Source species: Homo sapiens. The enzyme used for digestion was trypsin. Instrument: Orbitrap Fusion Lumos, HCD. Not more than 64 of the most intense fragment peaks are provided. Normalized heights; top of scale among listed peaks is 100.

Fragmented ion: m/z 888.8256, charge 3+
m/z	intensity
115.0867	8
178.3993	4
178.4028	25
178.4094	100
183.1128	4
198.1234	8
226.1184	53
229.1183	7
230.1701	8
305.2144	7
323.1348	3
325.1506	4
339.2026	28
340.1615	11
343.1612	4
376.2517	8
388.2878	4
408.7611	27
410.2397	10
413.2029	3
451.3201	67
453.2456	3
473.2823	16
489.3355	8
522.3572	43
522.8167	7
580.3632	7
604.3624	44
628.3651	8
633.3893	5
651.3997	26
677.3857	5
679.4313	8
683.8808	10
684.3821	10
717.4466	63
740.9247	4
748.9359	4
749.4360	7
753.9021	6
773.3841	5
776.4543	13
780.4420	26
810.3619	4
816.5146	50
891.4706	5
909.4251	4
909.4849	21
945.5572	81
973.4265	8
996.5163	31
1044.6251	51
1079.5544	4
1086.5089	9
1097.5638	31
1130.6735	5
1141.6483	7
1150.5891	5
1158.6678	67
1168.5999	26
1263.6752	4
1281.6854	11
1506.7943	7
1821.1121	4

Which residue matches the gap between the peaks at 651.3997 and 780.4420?
Gap 129.0423: glutamate (E), residue mass 129.0426.

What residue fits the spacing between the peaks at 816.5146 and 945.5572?
The interval measures 129.0426 and matches glutamate (E), residue mass 129.0426.

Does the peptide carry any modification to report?
Yes, record a TMTpro tag on the N-terminus and a TMTpro tag on K19.

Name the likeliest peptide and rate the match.
(+304.21)-ALDLVEVNPQLATSEEEAK(+304.21) (confidence 99%)

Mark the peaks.
PQ-CO internal at 198.1234 | PQ internal at 226.1184 | LD internal at 229.1183 | intact tag at 305.2144 | EVN-H2O internal at 325.1506 | PQL internal at 339.2026 | NPQ internal at 340.1615 | EVN internal at 343.1612 | b1 at 376.2517 | PQLA internal at 410.2397 | y1 at 451.3201 | NPQL internal at 453.2456 | b2 at 489.3355 | y2 at 522.3572 | b3 at 604.3624 | y3-H2O at 633.3893 | y3 at 651.3997 | b4 at 717.4466 | y11++ at 753.9021 | y4 at 780.4420 | b5 at 816.5146 | y5-H2O at 891.4706 | y5 at 909.4849 | b6 at 945.5572 | y6 at 996.5163 | b7 at 1044.6251 | y7-H2O at 1079.5544 | y7 at 1097.5638 | a8 at 1130.6735 | b8-NH3 at 1141.6483 | y8-H2O at 1150.5891 | b8 at 1158.6678 | y8 at 1168.5999 | y9-H2O at 1263.6752 | y9 at 1281.6854 | y11 at 1506.7943

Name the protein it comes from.
Arginase-2, mitochondrial (ARG2, P78540), residues 291 to 309.

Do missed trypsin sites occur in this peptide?
No missed sites.

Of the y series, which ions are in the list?
y1, y2, y3, y4, y5, y6, y7, y8, y9 and y11.